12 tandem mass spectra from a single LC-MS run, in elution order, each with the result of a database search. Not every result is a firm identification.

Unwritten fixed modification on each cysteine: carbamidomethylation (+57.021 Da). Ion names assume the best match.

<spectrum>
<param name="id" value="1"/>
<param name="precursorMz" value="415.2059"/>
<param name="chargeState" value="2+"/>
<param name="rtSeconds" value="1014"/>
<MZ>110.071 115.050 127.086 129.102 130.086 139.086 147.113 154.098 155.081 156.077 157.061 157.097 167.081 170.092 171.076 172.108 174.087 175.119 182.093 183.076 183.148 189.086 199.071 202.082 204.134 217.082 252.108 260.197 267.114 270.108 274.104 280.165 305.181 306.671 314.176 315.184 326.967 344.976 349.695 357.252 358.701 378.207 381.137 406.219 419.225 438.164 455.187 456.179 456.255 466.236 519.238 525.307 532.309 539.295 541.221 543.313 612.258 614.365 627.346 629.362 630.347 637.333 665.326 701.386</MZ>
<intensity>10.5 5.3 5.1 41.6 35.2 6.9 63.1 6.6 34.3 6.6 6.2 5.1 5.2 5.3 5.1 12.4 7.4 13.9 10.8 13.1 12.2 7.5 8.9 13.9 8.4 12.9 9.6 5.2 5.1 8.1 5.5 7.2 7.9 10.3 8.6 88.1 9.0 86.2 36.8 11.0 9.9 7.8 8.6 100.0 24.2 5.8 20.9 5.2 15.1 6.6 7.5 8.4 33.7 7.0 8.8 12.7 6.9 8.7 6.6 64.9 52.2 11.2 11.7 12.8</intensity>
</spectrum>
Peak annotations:
147.113  y1 +K
519.238  y5
541.221  b5
612.258  b6 +A
129.102  y1-H2O
130.086  y1-NH3
170.092  a2
Sequence: QS[Dehydrated]LDDAAK [0.10] / QSLD[Dehydrated]DAAK [0.10] / QSLDD[Dehydrated]AAK [0.10] / something unlisted [0.70]
The doubt is over which residue is modified.

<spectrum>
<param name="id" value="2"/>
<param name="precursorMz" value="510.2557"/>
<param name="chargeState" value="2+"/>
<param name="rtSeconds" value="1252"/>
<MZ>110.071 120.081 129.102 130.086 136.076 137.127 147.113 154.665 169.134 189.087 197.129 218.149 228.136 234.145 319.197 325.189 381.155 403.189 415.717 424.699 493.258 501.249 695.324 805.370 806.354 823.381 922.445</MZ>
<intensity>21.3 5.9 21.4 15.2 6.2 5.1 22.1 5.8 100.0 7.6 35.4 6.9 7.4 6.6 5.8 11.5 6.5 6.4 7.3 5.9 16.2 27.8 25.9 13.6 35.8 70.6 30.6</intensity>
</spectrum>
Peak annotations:
147.113  y1 +K
218.149  y2 +A
319.197  y3 +T
493.258  y5 +SS
695.324  y7 +SD
823.381  y8 +Q
922.445  y9 +V
197.129  b2 +PV
325.189  b3 +Q
129.102  y1-H2O
130.086  y1-NH3
805.370  y8-H2O
806.354  y8-NH3
403.189  y8-H2O++
169.134  a2
501.249  parent-H2O++
189.087  internal ST
228.136  internal VQ
Sequence: PVQSDSSTAK [0.99]

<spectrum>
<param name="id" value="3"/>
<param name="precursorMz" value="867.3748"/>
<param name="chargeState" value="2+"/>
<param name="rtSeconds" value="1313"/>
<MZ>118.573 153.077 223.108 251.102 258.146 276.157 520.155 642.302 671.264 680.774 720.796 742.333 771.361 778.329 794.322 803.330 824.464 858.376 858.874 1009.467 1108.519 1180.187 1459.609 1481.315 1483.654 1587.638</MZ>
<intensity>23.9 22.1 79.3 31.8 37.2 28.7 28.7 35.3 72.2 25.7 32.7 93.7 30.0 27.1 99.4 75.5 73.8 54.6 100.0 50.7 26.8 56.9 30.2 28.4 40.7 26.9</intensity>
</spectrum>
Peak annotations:
642.302  y6
771.361  y7 +E
1009.467  y9 +TH
1108.519  y10 +V
1483.654  y13 +SCQ
742.333  y13++
251.102  b2 +SY
1587.638  b14
794.322  b14++
223.108  a2
858.376  parent-H2O++
858.874  parent-NH3++
Sequence: SYSCQVTHEGSTVEK and a sodium ion in place of a proton (+21.982 Da), position not fixed by the fragments [0.40] / something unlisted [0.60]

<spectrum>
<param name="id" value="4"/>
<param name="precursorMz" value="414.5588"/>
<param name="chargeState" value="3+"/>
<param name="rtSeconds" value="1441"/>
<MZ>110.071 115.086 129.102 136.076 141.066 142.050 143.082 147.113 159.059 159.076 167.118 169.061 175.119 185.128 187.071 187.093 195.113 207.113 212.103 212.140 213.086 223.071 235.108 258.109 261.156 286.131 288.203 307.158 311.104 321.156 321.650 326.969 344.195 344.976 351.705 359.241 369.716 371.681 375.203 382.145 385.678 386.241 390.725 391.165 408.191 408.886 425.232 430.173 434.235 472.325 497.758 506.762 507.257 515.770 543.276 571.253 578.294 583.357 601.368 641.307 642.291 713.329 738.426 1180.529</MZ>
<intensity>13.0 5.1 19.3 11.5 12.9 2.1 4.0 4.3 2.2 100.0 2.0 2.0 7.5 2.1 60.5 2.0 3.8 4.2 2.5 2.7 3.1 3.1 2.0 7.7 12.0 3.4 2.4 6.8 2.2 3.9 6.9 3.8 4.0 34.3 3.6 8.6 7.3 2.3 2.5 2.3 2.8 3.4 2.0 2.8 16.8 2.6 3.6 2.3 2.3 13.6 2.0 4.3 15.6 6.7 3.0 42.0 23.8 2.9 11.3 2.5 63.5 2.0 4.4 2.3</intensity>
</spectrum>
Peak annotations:
175.119  y1 +R
288.203  y2 +L
359.241  y3 +A
472.325  y4 +L
601.368  y5 +E
738.426  y6 +H
369.716  y6++
434.235  y7++ +E
515.770  y8++ +Y
212.140  b2 +T[Dehydrated]K
375.203  b3 +Y
641.307  b5 +EH
321.156  b5++
385.678  b6++ +E
583.357  y5-H2O
425.232  y7-H2O++
506.762  y8-H2O++
507.257  y8-NH3++
195.113  b2-NH3
408.886  parent-NH3+++
430.173  internal YEH
110.071  immonium H
136.076  immonium Y
Sequence: T[Dehydrated]KYEHELALR [0.85] / something unlisted [0.15]

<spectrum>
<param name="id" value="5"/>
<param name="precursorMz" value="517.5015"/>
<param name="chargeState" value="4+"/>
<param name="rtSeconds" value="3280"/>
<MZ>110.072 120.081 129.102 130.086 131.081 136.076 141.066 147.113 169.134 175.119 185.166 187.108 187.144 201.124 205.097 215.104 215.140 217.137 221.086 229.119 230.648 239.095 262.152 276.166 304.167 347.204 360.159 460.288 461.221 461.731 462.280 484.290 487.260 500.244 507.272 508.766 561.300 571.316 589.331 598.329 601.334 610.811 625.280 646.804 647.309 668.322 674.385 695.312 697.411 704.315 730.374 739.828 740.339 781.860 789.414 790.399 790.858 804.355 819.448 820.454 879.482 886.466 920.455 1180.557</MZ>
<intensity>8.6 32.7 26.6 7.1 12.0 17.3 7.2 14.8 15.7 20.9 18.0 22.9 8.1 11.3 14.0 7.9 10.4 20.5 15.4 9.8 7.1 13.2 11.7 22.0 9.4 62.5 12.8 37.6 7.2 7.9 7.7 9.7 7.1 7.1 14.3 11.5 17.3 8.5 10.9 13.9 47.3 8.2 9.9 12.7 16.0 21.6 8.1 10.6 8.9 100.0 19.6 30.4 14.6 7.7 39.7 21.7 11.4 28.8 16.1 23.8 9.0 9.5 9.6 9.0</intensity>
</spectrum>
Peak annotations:
175.119  y1 +R
276.166  y2 +T
347.204  y3 +A
460.288  y4 +L
230.648  y4++
589.331  y5 +E
646.804  b11++
704.315  b12++ +D
739.828  b13++ +A
804.355  b14++ +E
571.316  y5-H2O
141.066  b2-H2O
695.312  b12-H2O++
131.081  a2
110.072  immonium H
136.076  immonium Y
647.309  b11++ iso1
Sequence: SAIVHLINYQDDAELATR, carrying a calcium ion in place of two protons (+37.947 Da) at an undetermined site [0.40] / something unlisted [0.60]

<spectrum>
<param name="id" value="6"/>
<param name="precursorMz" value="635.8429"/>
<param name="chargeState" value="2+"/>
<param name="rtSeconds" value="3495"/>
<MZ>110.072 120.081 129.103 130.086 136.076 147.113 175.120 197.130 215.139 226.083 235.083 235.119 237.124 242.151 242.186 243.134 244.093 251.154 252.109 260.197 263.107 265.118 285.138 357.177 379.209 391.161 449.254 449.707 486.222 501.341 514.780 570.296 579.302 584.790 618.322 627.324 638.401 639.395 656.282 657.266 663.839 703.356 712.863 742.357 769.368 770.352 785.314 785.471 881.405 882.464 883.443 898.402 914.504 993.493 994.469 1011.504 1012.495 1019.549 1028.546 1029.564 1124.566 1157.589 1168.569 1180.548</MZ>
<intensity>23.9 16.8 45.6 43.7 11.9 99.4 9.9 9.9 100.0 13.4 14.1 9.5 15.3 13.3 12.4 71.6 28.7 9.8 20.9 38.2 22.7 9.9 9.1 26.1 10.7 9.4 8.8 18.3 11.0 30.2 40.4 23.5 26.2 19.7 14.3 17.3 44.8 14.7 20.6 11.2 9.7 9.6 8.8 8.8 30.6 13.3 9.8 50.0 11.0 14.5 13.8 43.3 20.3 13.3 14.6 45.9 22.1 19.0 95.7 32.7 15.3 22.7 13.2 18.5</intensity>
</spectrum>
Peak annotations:
147.113  y1 +K
260.197  y2 +L
501.341  y4 +QI
638.401  y5 +H
785.471  y6 +F
914.504  y7 +E
1028.546  y8 +N
514.780  y8++
1157.589  y9 +E
579.302  y9++
243.134  b2 +LE
357.177  b3 +N
486.222  b4 +E
770.352  b6 +FH
898.402  b7 +Q
449.707  b7++
1011.504  b8 +I
1124.566  b9 +L
129.103  y1-H2O
130.086  y1-NH3
242.186  y2-H2O
449.254  y7-NH3++
570.296  y9-H2O++
993.493  b8-H2O
994.469  b8-NH3
215.139  a2
742.357  a6
627.324  parent-NH3++
226.083  internal EN-H2O
242.151  internal QI
244.093  internal EN
379.209  internal HQI
391.161  internal NEF
110.072  immonium H
120.081  immonium F
Sequence: LENEFHQILK [0.99]

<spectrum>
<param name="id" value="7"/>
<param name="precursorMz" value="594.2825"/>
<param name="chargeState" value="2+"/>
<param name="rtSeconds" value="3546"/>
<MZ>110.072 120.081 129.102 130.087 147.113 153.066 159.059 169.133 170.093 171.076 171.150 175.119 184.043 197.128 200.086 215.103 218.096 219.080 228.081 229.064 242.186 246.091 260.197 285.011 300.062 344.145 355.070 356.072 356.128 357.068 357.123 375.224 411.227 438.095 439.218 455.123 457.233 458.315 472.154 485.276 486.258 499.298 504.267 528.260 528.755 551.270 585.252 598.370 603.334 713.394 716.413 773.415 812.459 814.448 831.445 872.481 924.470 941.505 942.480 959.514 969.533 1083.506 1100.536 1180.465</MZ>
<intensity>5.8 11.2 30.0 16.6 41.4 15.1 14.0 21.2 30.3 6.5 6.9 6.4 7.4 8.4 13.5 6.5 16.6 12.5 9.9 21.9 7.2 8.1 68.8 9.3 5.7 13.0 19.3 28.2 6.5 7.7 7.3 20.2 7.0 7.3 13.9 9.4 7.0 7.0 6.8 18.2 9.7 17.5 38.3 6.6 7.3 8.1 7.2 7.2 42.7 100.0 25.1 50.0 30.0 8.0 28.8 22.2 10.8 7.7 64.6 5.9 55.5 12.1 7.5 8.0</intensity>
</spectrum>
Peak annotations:
147.113  y1 +K
260.197  y2 +L
375.224  y3 +D
504.267  y4 +E
603.334  y5 +V
716.413  y6 +L
831.445  y7 +D
942.480  y8 +Q[Ammonia-loss]
246.091  b2 +NM
357.123  b3 +Q[Ammonia-loss]
472.154  b4 +D
129.102  y1-H2O
130.087  y1-NH3
242.186  y2-H2O
486.258  y4-H2O
924.470  y8-H2O
528.260  y9-H2O++
528.755  y9-NH3++
228.081  b2-H2O
229.064  b2-NH3
455.123  b4-NH3
218.096  a2
344.145  internal VED
439.218  internal Q[Ammonia-loss]DLV
457.233  internal DLVE
Sequence: NMQ[Ammonia-loss]DLVEDLK [0.60] / N[Ammonia-loss]MQDLVEDLK [0.15] / something unlisted [0.25]
The doubt is over which residue is modified.

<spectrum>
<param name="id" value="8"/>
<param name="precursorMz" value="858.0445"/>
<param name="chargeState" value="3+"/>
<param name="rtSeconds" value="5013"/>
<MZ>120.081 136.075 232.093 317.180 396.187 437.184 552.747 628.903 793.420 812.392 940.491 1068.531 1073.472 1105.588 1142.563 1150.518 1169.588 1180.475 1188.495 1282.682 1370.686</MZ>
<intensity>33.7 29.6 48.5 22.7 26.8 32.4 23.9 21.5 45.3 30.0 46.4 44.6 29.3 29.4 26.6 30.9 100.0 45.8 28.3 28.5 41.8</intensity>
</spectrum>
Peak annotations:
437.184  y3 +M[Oxidation]DR
812.392  y6 +LYV
1073.472  y8 +TC
1188.495  y9 +D
120.081  immonium F
136.075  immonium Y
Sequence: SWSYGQFEDGILDTCLYVM[Oxidation]DR isolated at M+1 [0.60] / something unlisted [0.40]

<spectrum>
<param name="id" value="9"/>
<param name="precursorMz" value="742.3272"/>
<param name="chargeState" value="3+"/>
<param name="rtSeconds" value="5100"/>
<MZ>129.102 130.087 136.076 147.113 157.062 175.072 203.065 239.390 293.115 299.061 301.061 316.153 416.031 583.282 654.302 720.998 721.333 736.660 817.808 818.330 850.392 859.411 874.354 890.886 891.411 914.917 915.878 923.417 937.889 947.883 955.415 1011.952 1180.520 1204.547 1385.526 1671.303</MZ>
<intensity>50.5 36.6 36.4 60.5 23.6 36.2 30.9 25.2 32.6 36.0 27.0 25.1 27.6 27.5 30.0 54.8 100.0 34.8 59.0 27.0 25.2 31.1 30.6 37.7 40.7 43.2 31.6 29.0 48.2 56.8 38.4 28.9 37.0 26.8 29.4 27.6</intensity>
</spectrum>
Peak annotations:
147.113  y1 +K
890.886  y14++
955.415  y15++ +E
1011.952  y16++ +L
203.065  b2 +SD
316.153  b3 +L
129.102  y1-H2O
130.087  y1-NH3
923.417  y15-CH4SO++
175.072  a2
736.660  parent-NH3+++
136.076  immonium Y
Sequence: SDLEMQYETLQEELM[Oxidation]ALK, carrying a calcium ion in place of two protons (+37.947 Da) at an undetermined site [0.20] / SDLEM[Oxidation]QYETLQEELMALK with a calcium ion in place of two protons (+37.947 Da); the site is not settled [0.15] / something unlisted [0.65]
The doubt is over which residue is modified.

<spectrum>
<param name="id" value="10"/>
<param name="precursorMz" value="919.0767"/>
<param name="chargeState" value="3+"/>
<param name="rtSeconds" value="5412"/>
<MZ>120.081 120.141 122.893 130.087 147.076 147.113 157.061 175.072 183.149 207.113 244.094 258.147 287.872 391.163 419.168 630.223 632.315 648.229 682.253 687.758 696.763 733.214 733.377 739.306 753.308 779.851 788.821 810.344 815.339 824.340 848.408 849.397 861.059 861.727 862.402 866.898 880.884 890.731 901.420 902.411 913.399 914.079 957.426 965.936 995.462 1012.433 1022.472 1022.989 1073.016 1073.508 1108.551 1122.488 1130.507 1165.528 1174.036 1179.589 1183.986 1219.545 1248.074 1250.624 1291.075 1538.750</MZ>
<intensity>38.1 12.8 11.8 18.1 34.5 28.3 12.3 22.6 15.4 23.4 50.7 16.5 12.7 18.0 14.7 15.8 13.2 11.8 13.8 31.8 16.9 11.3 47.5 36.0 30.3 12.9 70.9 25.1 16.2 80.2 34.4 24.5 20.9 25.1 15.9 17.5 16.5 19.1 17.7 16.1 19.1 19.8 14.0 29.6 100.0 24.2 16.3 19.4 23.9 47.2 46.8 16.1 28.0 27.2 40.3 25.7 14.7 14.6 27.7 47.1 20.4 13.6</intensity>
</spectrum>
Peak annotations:
147.113  y1 +K
632.315  y5
733.377  y6 +T
848.408  y7 +D
995.462  y8 +F
1108.551  y9 +I
1179.589  y10 +A
1250.624  y11 +A
901.420  y16++
965.936  y17++ +E
1022.472  y18++ +L
1073.016  y19++ +T
1130.507  y20++ +D
1174.036  y21++ +S
1291.075  y23++ +SF
861.059  y23+++
175.072  b2 +SS
130.087  y1-NH3
258.147  y2-H2O
957.426  y17-NH3++
1165.528  y21-NH3++
157.061  b2-H2O
244.094  b3-H2O
391.163  b4-H2O
147.076  a2
913.399  parent-NH3+++
120.081  immonium F
Sequence: SSSFSDTLEESSPIAAIFDTENLEK, carrying a calcium ion in place of two protons (+37.947 Da) at an undetermined site [0.90]

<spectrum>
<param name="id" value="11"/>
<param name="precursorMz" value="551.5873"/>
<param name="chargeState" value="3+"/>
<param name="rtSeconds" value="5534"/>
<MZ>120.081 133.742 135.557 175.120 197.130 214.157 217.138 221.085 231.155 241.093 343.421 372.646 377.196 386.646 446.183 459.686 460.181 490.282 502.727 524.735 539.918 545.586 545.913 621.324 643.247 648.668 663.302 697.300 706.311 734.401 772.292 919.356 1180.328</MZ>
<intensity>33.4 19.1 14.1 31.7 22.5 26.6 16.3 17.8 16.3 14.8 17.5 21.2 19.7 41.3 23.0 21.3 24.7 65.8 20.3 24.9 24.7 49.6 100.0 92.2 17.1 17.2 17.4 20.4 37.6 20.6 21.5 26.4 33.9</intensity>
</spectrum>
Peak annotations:
175.120  y1 +R
377.196  y3 +MA
490.282  y4 +L
621.324  y5 +M
734.401  y6 +I
524.735  y8++ +E[Cation:Ca]F
706.311  y11++ +SFE
772.292  b6
919.356  b7 +F
697.300  y11-H2O++
214.157  a2
545.586  parent-H2O+++
545.913  parent-NH3+++
120.081  immonium F
Sequence: QLSFEEFIMLMAR with a calcium ion in place of two protons (+37.947 Da) (unlocalised) [0.90]

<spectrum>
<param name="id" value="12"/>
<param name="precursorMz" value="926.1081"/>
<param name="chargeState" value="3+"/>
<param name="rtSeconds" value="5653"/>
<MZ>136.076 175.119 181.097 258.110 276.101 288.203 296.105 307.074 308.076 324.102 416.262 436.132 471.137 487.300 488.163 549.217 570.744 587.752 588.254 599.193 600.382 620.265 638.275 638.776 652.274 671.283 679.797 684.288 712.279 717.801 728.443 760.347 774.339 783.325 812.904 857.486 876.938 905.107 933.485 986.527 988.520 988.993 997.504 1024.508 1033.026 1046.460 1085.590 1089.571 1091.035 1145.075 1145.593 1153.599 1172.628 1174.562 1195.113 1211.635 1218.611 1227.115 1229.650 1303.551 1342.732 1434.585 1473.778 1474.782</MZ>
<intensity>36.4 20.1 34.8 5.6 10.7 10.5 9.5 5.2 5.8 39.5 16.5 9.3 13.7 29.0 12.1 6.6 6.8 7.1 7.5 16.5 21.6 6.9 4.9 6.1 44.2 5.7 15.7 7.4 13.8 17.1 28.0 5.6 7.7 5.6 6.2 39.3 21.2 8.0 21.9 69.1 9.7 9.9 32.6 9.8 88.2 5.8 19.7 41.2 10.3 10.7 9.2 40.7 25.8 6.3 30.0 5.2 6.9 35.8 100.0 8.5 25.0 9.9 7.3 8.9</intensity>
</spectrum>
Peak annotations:
175.119  y1 +R
288.203  y2 +L
416.262  y3 +Q
487.300  y4 +A
600.382  y5 +L
728.443  y6 +Q
857.486  y7 +E
986.527  y8 +E
1085.590  y9 +V
1172.628  y10 +S
1229.650  y11 +G
1342.732  y12 +I
1473.778  y13 +M
812.904  y14++ +E[Cation:Na]
876.938  y15++ +Q
933.485  y16++ +I
997.504  y17++ +Q
1033.026  y18++ +A
1089.571  y19++ +L
1153.599  y20++ +Q
1227.115  y21++ +M[Oxidation]
324.102  b2 +YC
471.137  b3 +M[Oxidation]
599.193  b4 +Q
712.279  b5 +L
783.325  b6 +A
1303.551  b10
1434.585  b11 +M
1211.635  y11-H2O
988.993  y17-NH3++
1024.508  y18-NH3++
1145.075  y20-NH3++
1195.113  y21-CH4SO++
1218.611  y21-NH3++
296.105  a2
684.288  a5
258.110  internal EQ
276.101  internal M[Oxidation]Q
308.076  internal CM[Oxidation]
436.132  internal CM[Oxidation]Q
549.217  internal CM[Oxidation]QL
136.076  immonium Y
1474.782  y13 iso1
Sequence: YCM[Oxidation]QLAQIQEMIGSVEEQLAQLR, carrying a sodium ion in place of a proton (+21.982 Da) at an undetermined site [0.90]

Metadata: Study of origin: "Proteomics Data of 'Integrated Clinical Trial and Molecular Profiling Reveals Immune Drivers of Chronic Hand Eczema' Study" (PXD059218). Source species: Homo sapiens. Cleavage enzyme: trypsin. Acquisition details: instrument Orbitrap Exploris 480, fragmentation HCD.